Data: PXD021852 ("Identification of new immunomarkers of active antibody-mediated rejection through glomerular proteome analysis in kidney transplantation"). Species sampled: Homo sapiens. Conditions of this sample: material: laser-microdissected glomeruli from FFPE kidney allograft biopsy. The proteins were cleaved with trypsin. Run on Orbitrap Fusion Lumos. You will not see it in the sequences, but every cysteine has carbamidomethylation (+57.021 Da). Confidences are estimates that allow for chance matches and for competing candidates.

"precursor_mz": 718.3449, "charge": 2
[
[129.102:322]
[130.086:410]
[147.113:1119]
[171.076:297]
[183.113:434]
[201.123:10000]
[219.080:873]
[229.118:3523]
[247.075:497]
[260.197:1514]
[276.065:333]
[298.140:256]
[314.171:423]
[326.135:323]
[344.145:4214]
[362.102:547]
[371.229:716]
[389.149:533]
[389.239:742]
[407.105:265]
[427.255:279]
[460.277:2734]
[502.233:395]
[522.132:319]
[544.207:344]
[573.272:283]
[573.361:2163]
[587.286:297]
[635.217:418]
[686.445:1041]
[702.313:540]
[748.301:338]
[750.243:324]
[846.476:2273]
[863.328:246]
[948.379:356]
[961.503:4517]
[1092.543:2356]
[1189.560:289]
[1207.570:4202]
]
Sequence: DLN(deam)MDCIIAEIK
How sure: near certain
Mass error: +1.2 ppm | Intensity explained: 93% | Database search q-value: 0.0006 | Measured neutral mass: 1434.675 Da
Annotation: {"147.113": "y1", "260.197": "y2", "389.239": "y3", "460.277": "y4", "573.361": "y5", "686.445": "y6", "846.476": "y7", "961.503": "y8", "1092.543": "y9", "1207.570": "y10", "229.118": "b2", "344.145": "b3", "750.243": "b6", "863.328": "b7", "129.102": "y1-18", "130.086": "y1-17", "371.229": "y3-18", "1189.560": "y10-18", "326.135": "b3-18", "201.123": "a2", "219.080": "internal-N(deam)M-28", "247.075": "internal-N(deam)M", "276.065": "internal-DC", "314.171": "internal-IAE", "362.102": "internal-N(deam)MD", "389.149": "internal-DCI", "407.105": "internal-MDC", "427.255": "internal-IIAE", "502.233": "internal-DCII", "522.132": "internal-N(deam)MDC"}